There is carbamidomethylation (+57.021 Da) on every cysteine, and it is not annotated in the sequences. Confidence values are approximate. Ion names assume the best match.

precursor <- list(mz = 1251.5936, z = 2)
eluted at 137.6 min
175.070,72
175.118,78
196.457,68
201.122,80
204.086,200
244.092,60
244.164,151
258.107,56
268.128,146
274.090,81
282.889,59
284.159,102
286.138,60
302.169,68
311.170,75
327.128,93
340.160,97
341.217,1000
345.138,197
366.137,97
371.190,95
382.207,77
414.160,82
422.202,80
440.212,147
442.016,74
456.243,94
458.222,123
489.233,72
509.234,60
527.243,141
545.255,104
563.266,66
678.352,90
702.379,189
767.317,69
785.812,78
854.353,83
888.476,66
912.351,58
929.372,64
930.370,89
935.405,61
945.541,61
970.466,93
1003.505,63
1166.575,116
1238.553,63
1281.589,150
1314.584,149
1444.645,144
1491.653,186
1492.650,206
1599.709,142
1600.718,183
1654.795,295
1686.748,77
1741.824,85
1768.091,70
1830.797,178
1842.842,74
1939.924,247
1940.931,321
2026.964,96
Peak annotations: [(244.164, "y2"), (341.217, "y3"), (456.243, "y4"), (702.379, "y6"), (888.476, "y8"), (1003.505, "y9"), (1166.575, "y10"), (1281.589, "y11"), (1444.645, "y12"), (1654.795, "y14"), (1741.824, "y15"), (1939.924, "y17"), (970.466, "y17^2"), (2026.964, "y18"), (175.070, "b2"), (563.266, "b6"), (244.092, "b3-H2O"), (345.138, "b4-H2O"), (458.222, "b5-H2O"), (545.255, "b6-H2O"), (201.122, "int LS"), (268.128, "int SPT-H2O"), (284.159, "int STL-H2O"), (286.138, "int SPT"), (302.169, "int STL"), (489.233, "int PIYD"), (767.317, "int PIYDYD"), (1940.931, "y17 isotope")]
Candidate peptides: {"SSSTLSPTSPIYDYDSVFVDPPK": "high"}
Theoretical neutral mass: 2501.1850 Da
Cleavages seen: 14 of 22
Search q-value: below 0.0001
Source protein: Plakophilin 1b (PKP1, A0A671YUV4)
Location: 51-73
Taxon: Sparus aurata
Neutral mass: 2501.173 Da
Order not fixed by the main ion series: S3-L5, P7-T8, P10-I11, S16-V17, F18-V19, P22-K23

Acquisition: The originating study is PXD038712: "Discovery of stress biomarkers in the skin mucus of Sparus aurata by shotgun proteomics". This sample is of Sparus aurata origin. Experimental condition: material: skin mucus; treatment: hypoxia. Proteins were digested with trypsin. The mass spectrometer was Q Exactive.